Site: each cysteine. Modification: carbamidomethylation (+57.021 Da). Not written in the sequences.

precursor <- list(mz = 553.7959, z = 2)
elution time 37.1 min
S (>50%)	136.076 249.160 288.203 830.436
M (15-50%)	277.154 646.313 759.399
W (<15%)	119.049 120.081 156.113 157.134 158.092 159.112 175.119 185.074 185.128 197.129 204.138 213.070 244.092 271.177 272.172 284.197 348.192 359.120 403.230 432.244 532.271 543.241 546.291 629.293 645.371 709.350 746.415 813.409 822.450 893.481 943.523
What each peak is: 175.119 is y1 +R, 288.203 is y2 +L, 403.230 is y3 +D, 532.271 is y4 +E, 646.313 is y5 +N, 759.399 is y6 +L, 830.436 is y7 +A, 943.523 is y8 +I, 277.154 is b2 +YI, 348.192 is b3 +A, 158.092 is y1-NH3, 271.177 is y2-NH3, 629.293 is y5-NH3, 813.409 is y7-NH3, 249.160 is a2, 157.134 is internal IA-CO, 185.128 is internal IA, 244.092 is internal NE, 359.120 is internal NED, 136.076 is immonium Y
Likeliest peptide: YIALNEDLR [0.70]; else YLALNEDLR [0.30]
Observed mass: 1105.577 Da

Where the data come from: This sample is of Homo sapiens origin. The fragmentation method was HCD.